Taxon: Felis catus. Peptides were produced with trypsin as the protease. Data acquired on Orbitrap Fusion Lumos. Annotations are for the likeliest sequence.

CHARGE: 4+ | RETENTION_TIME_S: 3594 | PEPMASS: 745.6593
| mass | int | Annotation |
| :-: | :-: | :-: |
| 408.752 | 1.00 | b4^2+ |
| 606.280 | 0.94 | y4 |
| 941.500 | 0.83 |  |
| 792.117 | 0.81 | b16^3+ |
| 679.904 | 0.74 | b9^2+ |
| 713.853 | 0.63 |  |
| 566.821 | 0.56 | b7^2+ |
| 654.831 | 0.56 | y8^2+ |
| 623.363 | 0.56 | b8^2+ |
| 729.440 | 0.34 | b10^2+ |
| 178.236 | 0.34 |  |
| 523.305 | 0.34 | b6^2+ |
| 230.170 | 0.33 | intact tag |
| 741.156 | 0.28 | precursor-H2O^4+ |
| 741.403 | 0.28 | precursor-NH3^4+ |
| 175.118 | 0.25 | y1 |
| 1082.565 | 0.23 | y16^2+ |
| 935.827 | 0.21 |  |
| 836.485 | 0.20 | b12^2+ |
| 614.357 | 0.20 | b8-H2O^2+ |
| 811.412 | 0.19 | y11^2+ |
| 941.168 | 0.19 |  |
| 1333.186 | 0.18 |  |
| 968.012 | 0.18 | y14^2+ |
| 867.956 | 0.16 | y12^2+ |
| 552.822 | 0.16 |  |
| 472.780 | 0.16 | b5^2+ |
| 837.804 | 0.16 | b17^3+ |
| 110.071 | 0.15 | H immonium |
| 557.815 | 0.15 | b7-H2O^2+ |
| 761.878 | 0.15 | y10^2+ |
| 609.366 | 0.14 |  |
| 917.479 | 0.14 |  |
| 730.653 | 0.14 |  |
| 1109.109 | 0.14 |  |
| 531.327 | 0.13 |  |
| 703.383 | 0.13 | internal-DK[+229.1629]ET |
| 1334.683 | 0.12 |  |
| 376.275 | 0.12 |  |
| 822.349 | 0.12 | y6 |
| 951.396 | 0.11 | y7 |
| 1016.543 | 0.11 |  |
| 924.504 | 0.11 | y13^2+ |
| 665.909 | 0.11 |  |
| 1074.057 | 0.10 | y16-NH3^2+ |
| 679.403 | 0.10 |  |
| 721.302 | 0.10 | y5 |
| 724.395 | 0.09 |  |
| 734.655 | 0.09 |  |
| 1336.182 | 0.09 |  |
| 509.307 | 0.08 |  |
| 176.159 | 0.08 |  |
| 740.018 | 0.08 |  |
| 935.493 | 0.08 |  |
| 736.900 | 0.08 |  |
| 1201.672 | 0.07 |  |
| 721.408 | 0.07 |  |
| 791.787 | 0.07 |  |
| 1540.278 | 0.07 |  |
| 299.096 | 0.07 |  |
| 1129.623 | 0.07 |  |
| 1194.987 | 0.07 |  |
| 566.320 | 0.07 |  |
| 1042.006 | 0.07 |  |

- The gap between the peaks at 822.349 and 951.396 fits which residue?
  Taking the difference yields 129.047, in agreement with glutamate (E), residue mass 129.043.

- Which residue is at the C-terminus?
  The residue is arginine (R).

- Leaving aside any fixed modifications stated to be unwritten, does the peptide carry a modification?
  Yes, it is modified: a TMT 6/10/11-plex tag on the N-terminus, a TMT 6/10/11-plex tag on K1 and a TMT 6/10/11-plex tag on K13.

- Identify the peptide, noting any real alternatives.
    [+229.1629]-K[+229.1629]GGDQTSLLVVDK[+229.1629]ETDHMYR - 99%

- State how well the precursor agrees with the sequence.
  Theory gives m/z 745.6599; the error is then -0.8 ppm.

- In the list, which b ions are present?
  b4, b5, b6, b7, b8, b9, b10, b12, b16 and b17.

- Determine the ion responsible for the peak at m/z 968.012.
  For m/z 968.012, the assignment is y14^2+: the last 14 residues (SLLVVDKETDHMYR), charge 2+.

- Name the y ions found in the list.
  y1, y4, y5, y6, y7, y8, y10, y11, y12, y13, y14 and y16.